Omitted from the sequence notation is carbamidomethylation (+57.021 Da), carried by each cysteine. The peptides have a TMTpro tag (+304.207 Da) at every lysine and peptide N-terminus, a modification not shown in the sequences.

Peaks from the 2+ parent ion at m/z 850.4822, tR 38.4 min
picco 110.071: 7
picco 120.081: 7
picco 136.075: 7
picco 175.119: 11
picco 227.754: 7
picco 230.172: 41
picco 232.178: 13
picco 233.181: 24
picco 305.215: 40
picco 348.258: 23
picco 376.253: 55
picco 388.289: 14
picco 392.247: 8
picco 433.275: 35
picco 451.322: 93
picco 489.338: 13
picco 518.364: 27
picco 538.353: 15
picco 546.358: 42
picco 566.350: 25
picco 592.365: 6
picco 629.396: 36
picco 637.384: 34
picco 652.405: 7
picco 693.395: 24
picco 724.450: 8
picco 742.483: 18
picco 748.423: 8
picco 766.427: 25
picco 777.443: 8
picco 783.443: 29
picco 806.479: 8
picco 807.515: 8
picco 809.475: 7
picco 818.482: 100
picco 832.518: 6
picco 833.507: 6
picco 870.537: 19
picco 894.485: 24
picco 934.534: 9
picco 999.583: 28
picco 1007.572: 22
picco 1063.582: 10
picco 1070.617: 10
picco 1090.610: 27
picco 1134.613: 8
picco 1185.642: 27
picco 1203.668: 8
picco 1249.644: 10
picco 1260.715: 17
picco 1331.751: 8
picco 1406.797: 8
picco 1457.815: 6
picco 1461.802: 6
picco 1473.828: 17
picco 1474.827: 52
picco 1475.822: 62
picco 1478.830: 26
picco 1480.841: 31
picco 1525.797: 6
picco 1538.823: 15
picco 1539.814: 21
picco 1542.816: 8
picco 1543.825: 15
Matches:
1) AGLM[Oxidation]LQEADK [99%]
Mods: oxidation on M4
Molecular formula: C61[13C]14H128N14[15N]4O23S
Calculated monoisotopic mass: 1698.9472 Da
Error: +1.6 ppm
Matched intensity: 60%
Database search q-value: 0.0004
Precursor neutral mass: 1698.950 Da
Assignments: prec-CH4SO++ 818.482 | y1 451.322 | b1 376.253 | b3 546.358 | whole tag 305.215 | b4-CH4SO 629.396 | b2 433.275 | y3 637.384 | b7-CH4SO 999.583 | b9-CH4SO 1185.642 | a3 518.364 | y7-CH4SO 1090.610 | y4 766.427 | y2 566.350 | y5 894.485 | b4 693.395 | a1 348.258 | y6 1007.572 | b6-CH4SO 870.537 | b5-CH4SO 742.483 | y9-CH4SO 1260.715 | b7 1063.582 | b9 1249.644 | b8-CH4SO 1070.617 | b6 934.534 | y4-H2O 748.423 | b8 1134.613 | b5 806.479

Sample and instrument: In terms of species, the sample is from Homo sapiens. The sample: material: cells. Protease for the digest: trypsin. The fragmentation method was HCD.